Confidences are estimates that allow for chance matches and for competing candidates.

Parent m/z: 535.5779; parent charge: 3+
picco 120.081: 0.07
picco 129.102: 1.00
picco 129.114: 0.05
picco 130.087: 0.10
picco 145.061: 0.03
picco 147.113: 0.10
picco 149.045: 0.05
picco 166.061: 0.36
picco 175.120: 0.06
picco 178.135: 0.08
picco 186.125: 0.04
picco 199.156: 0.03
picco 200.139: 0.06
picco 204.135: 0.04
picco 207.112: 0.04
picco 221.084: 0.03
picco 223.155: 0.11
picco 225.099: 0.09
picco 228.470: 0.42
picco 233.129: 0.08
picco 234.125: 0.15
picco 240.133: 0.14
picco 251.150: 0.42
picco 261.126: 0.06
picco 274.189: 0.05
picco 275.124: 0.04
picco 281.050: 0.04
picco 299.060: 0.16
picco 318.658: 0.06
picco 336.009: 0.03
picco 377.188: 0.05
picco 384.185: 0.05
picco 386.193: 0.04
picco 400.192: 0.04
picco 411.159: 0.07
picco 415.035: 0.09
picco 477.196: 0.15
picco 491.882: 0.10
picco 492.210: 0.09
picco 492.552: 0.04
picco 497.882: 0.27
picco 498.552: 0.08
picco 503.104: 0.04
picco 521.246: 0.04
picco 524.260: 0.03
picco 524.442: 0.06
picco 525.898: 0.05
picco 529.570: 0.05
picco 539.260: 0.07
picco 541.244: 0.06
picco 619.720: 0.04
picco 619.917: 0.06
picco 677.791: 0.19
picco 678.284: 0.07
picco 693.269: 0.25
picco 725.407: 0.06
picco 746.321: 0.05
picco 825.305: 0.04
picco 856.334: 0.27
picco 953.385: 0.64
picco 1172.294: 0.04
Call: IHSGEKPYECPNCK [confident]
Modifications: none
Formula: C68H105N19O22S2
Monoisotopic mass: 1603.7123 Da
Explained intensity: 52%
Bond coverage: 7 of 13
What each peak is: y1-H2O 129.102; y8 953.385; b2 251.150; y7 856.334; y13+++ 497.882; y6 693.269; y12++ 677.791; y8++ 477.196; a2 223.155; y1 147.113; y1-NH3 130.087; int. HSGE 411.159; y9++ 541.244; parent-H2O+++ 529.570; y13++ 746.321

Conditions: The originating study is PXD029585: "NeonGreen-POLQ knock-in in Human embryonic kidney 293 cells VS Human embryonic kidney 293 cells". The sample was prepared from Homo sapiens. Recorded for this sample: strain: HEK-293T; material: nuclear extract; extract: mNeonGreen-Trap immunoprecipitation. The digestion used trypsin. Instrument and fragmentation method: Orbitrap Exploris 480, HCD.